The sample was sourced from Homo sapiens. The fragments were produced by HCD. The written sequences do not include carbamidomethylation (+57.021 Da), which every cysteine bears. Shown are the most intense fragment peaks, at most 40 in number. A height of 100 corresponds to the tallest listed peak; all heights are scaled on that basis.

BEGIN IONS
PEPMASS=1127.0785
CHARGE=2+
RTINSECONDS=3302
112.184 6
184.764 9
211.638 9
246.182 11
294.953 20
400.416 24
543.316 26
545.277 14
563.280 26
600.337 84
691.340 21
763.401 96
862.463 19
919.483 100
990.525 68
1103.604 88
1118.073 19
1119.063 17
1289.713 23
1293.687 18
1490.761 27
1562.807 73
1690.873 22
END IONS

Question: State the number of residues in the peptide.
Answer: Length: 23 residues.

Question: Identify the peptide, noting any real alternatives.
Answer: GSASFLQGDTSVLAGVYGPAEVK
Confidence: almost certain

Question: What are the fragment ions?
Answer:
- y2, 246.18
- y5, 543.32
- y6, 600.34
- y7, 763.40
- y8, 862.46
- y9, 919.48
- y10, 990.53
- y11, 1103.60
- y13, 1289.71
- y16, 1562.81
- y17, 1690.87
- b6, 563.28
- b7, 691.34
- b16, 1490.76
- b6-H2O, 545.28
- p-H2O^2+, 1118.07

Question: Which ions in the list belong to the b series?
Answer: b6, b7 and b16.

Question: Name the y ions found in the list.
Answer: y2, y5, y6, y7, y8, y9, y10, y11, y13, y16 and y17.